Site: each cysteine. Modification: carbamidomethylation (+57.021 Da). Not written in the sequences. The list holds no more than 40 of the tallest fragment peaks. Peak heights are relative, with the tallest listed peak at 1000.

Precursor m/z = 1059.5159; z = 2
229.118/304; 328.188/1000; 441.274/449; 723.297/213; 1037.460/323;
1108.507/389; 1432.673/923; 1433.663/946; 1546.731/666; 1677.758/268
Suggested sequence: EVVLMNPNIASVQTNMDDK
ID confidence: 90%
Alternatives: none found
Modifications: none; Precursor mass error: +1.9 ppm; Matched intensity: 83%; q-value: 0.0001; Source protein: Carbamoyl phosphate synthase arginine-specific large chain (THAPSDRAFT_40323, B8BZG0); Residues whose order the peaks leave open: E1-V2, P7-I9, S11-Q13, T14-K19
Interpreted peaks: {"b2": 229.118, "b3": 328.188, "b4": 441.274, "y6": 723.297, "y9": 1037.460, "y10": 1108.507, "y13": 1432.673, "y14": 1546.731, "y15": 1677.758}

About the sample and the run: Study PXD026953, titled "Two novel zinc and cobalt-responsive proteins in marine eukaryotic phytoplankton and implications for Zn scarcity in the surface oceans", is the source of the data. The study asks how marine diatoms respond at the proteome level to scarce zinc and cobalt, and identifies two Zn/Co responsive proteins (ZCRP-A and ZCRP-B). In this dataset, Thalassiosira pseudonana cultures grown with added zinc (no cobalt) or with a range of added cobalt (no zinc) were analysed by label-free global proteomics. Conditions of this sample: organism: Thalassiosira pseudonana; strain: CCMP1335; material: whole cells; treatment: zinc added (no cobalt); time: log phase; medium: EDTA-buffered trace metal seawater medium. Proteolytic enzyme: trypsin. The peptides were measured on Q Exactive.